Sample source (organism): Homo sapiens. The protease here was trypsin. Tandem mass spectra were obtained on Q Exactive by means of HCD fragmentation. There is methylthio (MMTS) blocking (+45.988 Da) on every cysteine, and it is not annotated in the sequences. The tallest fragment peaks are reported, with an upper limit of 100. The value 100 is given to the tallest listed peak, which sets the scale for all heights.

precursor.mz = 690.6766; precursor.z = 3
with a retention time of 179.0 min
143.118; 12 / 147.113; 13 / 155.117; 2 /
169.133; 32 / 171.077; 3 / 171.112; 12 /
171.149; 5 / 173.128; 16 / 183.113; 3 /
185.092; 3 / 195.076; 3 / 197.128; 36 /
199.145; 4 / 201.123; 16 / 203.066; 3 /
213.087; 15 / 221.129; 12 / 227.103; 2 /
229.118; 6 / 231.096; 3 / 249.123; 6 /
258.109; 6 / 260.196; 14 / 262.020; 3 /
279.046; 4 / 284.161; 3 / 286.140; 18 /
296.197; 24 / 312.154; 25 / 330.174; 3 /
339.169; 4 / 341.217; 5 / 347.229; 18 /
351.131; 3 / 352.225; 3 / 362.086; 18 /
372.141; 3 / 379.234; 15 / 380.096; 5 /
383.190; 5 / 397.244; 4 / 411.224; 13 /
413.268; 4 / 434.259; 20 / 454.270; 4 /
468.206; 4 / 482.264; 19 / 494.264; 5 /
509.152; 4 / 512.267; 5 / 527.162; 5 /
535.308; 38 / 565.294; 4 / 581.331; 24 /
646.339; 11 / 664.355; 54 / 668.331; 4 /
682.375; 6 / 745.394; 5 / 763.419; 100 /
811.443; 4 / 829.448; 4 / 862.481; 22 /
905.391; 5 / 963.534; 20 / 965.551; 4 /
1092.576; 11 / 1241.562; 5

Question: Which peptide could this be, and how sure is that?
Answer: VADPVVTFCETVVETSSLK
How sure: 99%

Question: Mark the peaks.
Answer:
m/z 143.118: a(2)
m/z 147.113: y(1)
m/z 169.133: int. PV-CO
m/z 171.112: b(2)
m/z 171.149: int. VV-CO
m/z 173.128: int. VT-CO
m/z 183.113: int. VT-H2O
m/z 185.092: int. DP-CO
m/z 197.128: int. PV
m/z 199.145: int. VV
m/z 201.123: int. VT
m/z 213.087: int. DP
m/z 221.129: int. TF-CO
m/z 229.118: int. VE
m/z 231.096: int. ET
m/z 249.123: int. TF
m/z 260.196: y(2)
m/z 279.046: int. CE
m/z 286.140: b(3)
m/z 296.197: int. PVV
m/z 312.154: int. DPV
m/z 347.229: y(3)
m/z 362.086: int. CET-H2O
m/z 380.096: int. CET
m/z 383.190: b(4)
m/z 397.244: int. PVVT
m/z 411.224: int. DPVV
m/z 434.259: y(4)
m/z 482.264: b(5)
m/z 527.162: int. TFCE
m/z 535.308: y(5)
m/z 581.331: b(6)
m/z 646.339: y(6)-H2O
m/z 664.355: y(6)
m/z 682.375: b(7)
m/z 763.419: y(7)
m/z 811.443: b(8)-H2O
m/z 829.448: b(8)
m/z 862.481: y(8)
m/z 963.534: y(9)
m/z 1092.576: y(10)
m/z 1241.562: y(11)

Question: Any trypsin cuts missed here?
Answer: None present.

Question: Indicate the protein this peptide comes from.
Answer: 116 kDa U5 small nuclear ribonucleoprotein component (EFTUD2, Q15029), residues 655 to 673.